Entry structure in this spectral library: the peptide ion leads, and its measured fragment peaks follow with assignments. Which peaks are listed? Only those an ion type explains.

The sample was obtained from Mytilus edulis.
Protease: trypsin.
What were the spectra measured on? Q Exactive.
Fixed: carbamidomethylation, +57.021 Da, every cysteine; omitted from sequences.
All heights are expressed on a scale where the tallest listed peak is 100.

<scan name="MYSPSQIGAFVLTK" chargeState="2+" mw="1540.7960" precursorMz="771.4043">
<x>267.115 735.436 136.075 1160.664 848.521 295.110 1063.613 1247.695 248.160 120.080 313.149 185.091 382.138 361.243 580.836 295.140 157.097 143.117 129.102 607.379 147.112 460.309 976.586 375.200 426.234 216.097 678.410 276.133 130.086 959.551 400.181 615.344 272.123 251.103 167.082 242.150 171.113</x>
<ab>100 76 45 45 37 29 28 26 22 22 21 21 19 17 17 16 15 14 14 14 13 12 12 12 12 10 10 9 9 8 8 8 7 7 5 3 3</ab>
<ann>"a2" "y7" "immonium Y" "y11" "y8" "b2" "y10" "y12" "y2" "immonium F" "internal-PSQ" "internal-SP" "b3" "y3" "y11++" "internal-PSQ-H2O" "internal-SP-CO" "internal-IG-CO" "y1-H2O" "y5" "y1" "y4" "y9" "internal-GAFV" "internal-PSQI" "internal-SQ" "y6" "internal-GAF" "y1-NH3" "y9-NH3" "internal-SPSQ" "y12-H2O++" "internal-SPS" "internal-YS" "internal-SP-H2O" "internal-QI" "internal-IG"</ann>
</scan>
Confidence: near certain, 99%

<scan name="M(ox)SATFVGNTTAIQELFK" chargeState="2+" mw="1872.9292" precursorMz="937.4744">
<x>1221.651 235.074 1321.710 1320.712 306.110 664.363 389.148 777.449 242.113 407.156 536.216 147.112 647.341 536.305 294.180 646.354 171.076 848.485 1568.811 129.102 949.538 928.469 1164.625 249.122 242.150 1204.612 130.086 371.189 277.152 217.063 407.261 207.079</x>
<ab>100 93 71 56 53 46 37 36 35 35 32 31 30 30 27 24 17 17 16 15 13 13 13 11 11 11 11 11 10 10 10 9</ab>
<ann>"y11" "b2" "y12 13C" "y12" "b3" "y5" "b4-H2O" "y6" "b3-CH4SO" "b4" "b5-H2O" "y1" "y5-NH3" "y4" "y2" "y5-H2O" "b2-CH4SO" "y7" "y14" "y1-H2O" "y8" "prec-H2O++" "y10" "internal-TF" "internal-IQ" "y11-NH3" "y1-NH3" "internal-IQE" "y2-NH3" "b2-H2O" "y3" "a2"</ann>
</scan>
Confidence: near certain, 99%

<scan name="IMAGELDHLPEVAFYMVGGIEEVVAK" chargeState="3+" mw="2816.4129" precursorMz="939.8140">
<x>901.494 980.483 1000.563 1376.687 844.477 1523.750 1206.578 1131.607 867.397 688.844 653.325 1305.651 317.216 603.786 1294.664 416.285 952.486 217.136 218.148 674.365 839.405 283.142 245.130 358.159 639.826 219.112 639.327 1192.550 326.169 311.138 200.137 227.102 762.374</x>
<ab>100 52 51 49 35 33 30 29 28 20 20 19 18 18 17 16 15 15 14 13 12 12 12 12 12 11 10 10 9 9 8 8 4</ab>
<ann>"y9" "b9" "y10" "b13" "y8" "b14" "b11" "y11" "b8" "b13++" "b12++" "b12" "y3" "b11++" "y12" "y4" "a9" "a2" "y2" "y6" "a8" "internal-FY-CO" "b2" "internal-ELD" "y12-NH3++ 13C" "internal-AF" "y12-NH3++" "b22-H2O++" "internal-PEV" "internal-FY" "y2-H2O" "internal-PE" "b14++"</ann>
</scan>
Confidence: near certain, 99%